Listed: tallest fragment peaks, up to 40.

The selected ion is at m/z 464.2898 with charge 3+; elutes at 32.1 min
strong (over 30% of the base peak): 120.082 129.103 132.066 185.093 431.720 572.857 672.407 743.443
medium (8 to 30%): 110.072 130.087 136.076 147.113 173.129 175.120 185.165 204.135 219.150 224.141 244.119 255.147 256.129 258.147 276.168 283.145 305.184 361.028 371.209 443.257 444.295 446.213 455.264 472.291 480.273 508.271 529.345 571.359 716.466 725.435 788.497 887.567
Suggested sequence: VFSGLVSTGLK[Dimethyl]VR - very low
Fragment annotation: 120.082 immonium F, 175.120 y1, 219.150 a2, 258.147 internal SGL, 444.295 y8²⁺, 529.345 y10²⁺, 572.857 y11²⁺, 788.497 y7, 887.567 y8

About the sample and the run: The sample material stems from Homo sapiens. Recorded for this sample: material: kidney biopsy, formalin-fixed paraffin-embedded; clinical group: focal segmental glomerulosclerosis (children). The proteins had been digested by trypsin. Instrument: Q Exactive HF, HCD.